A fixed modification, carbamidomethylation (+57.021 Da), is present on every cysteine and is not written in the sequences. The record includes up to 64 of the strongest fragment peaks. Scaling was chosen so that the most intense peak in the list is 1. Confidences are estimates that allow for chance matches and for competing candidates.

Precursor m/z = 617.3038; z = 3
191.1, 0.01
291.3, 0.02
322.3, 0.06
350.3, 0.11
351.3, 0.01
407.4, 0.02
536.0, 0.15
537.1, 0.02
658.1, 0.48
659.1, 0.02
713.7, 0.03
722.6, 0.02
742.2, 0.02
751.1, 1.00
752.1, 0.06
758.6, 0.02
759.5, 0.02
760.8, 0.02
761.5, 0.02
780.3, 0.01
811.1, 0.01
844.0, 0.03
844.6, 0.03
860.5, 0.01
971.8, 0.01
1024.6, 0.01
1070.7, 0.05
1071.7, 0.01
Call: YWGEPFPIVHFADGSK
Confidence: 99%
Runners-up: -
Chemical formula: C90H120N20O23
Theoretical neutral mass: 1848.8835 Da
Precursor error: +3.3 ppm
Protein match: Leucine--tRNA ligase (leuS, Q6MQU3)
Labelled peaks:
751.1  y14++
658.1  y12++
536.0  y10++
350.3  b2
322.3  a2
1070.7  y10
407.4  b3
761.5  y7
742.2  y14-H2O++
291.3  y3
860.5  y8
351.3  b2 13C

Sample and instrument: Conditions of this sample: organism: Bdellovibrio bacteriovorus; material: cells; extract: sucrose gradient top fraction (soluble cytosolic proteins); method: LTQ Orbitrap Velos, CID, 120 min stepped gradient. Proteins were proteolysed with trypsin. Peptides were fragmented with CID. Expect fragment mass errors of up to 0.5 m/z.